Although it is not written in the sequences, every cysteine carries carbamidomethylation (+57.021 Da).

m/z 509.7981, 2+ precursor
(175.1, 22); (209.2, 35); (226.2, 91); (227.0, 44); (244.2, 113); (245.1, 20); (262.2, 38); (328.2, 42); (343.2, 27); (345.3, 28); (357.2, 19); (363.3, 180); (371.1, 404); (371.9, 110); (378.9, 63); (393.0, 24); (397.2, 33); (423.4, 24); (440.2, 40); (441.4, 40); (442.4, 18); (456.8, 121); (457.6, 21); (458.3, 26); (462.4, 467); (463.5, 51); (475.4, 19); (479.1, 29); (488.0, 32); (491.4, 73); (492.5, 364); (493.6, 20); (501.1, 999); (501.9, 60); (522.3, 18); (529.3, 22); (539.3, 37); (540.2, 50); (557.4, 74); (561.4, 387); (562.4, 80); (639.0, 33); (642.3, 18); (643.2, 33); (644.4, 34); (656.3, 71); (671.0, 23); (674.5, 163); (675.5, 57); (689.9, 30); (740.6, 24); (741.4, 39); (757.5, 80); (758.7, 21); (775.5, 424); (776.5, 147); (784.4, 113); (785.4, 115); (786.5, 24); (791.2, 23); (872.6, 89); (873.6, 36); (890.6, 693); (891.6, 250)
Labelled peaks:
175.1: y1 +R
262.2: y2 +S
363.3: y3 +T
462.4: y4 +V
561.4: y5 +V
674.5: y6 +L
775.5: y7 +T
890.6: y8 +D
244.2: b2 +KD
458.3: b4 +TL
557.4: b5 +V
757.5: b7 +VT
872.6: y8-H2O
226.2: b2-H2O
328.2: b3-NH3
440.2: b4-H2O
539.3: b5-H2O
740.6: b7-NH3
501.1: parent-H2O++
463.5: y4 isotope
562.4: y5 isotope
675.5: y6 isotope
776.5: y7 isotope
891.6: y8 isotope
Likeliest peptide: KDTLVVTSR
Match confidence: very strong, 99%
Modifications: none
Calculated mass: 1017.5819 Da
Intensity explained: 66%
Bond coverage: 8 of 8
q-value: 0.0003
Precursor neutral mass: 1017.582 Da

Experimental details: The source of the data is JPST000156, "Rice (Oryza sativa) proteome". Organism: Oryza sativa. The sample: material: undifferentiated cultured cells; extract: tryptic digest. The peptides result from digestion with trypsin. Mass spectrometer used: LTQ Orbitrap. MS2 resolution: low (0.5 m/z tolerance).